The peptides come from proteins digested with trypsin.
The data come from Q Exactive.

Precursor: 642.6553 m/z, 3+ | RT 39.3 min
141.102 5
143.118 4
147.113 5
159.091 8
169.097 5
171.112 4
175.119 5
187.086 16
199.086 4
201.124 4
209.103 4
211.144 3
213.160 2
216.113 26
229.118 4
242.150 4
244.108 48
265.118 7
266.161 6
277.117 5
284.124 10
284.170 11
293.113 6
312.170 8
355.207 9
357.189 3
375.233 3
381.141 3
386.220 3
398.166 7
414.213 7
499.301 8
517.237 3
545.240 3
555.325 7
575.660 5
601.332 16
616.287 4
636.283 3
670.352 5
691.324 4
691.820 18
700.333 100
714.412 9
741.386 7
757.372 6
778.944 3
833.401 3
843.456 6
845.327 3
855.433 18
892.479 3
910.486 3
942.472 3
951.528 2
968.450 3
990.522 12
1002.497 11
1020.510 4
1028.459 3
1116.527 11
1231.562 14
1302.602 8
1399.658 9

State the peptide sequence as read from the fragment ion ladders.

With m/z 642.6553 and charge 3+, the precursor has a neutral mass of 1924.944 Da.

Here is the y series, read from the C-terminus and starting from water plus a proton (19.018):
y1 147.113: +128.095 = K
y2 284.170: +137.057 = H
y3 355.207: +71.037 = A
y5 555.325: +200.118 = a gap, perhaps L/I + S, or T + V
y6 670.352: +115.027 = D
y7 741.386: +71.034 = A
y8 855.433: +114.047 = N
y9 1002.497: +147.064 = F
y10 1116.527: +114.030 = N
y11 1231.562: +115.035 = D
y12 1302.602: +71.040 = A
y13 1399.658: +97.056 = P
Going from the last y ion to the whole peptide (MH+): 526.29 = a gap that this step does not resolve

Take a proton (1.007) as the start and read the b series from the N-terminus:
b2 244.108: +243.101 = a gap, perhaps D + Q, or E + N, or G + W
b3 357.189: +113.081 = L/I
b4 414.213: +57.024 = G

From b 414.213, y 1399.658 and the neutral mass: 113.09 = L/I

Combined: <gap 243.101>LGLPADNFNAD<gap 200.118>AHK. These steps give only the mass of each gap. Each L may be isoleucine.

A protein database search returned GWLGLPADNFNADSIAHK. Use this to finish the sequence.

243.101 Da is GW, whose residues add up to 243.101.
200.118 Da is SI, whose residues add up to 200.116.
Peptide mass: 1924.943 Da (calculated).

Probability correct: 99%
Fragment ions: 700.333 y13 2+ | 244.108 b2 | 216.113 a2 | 691.820 y13-NH3 2+ | 855.433 y8 | 1231.562 y11 | 284.170 y2 | 1002.497 y9 | 1116.527 y10 | 284.124 internal PAD | 355.207 y3 | 1399.658 y13 | 1302.602 y12 | 159.091 immonium W | 414.213 b4 | 555.325 y5 | 741.386 y7 | 398.166 internal PADN | 266.161 y2-H2O | 670.352 y6 | 147.113 y1 | 141.102 internal PA-CO | 169.097 internal PA | 201.124 internal SI | 691.324 y13-H2O 2+ | 171.112 internal LG | 616.287 y11 2+ | 209.103 internal AH | 143.118 internal LG-CO | 357.189 b3 | 386.220 a4 | 211.144 internal LP
Looks chimeric with: YEFELPELSR (2+, m/z 641.82): 175.119 y1 | 293.113 b2 | 375.233 y3 | 601.332 y5 | 714.412 y6 | 843.456 y7 | 990.522 y8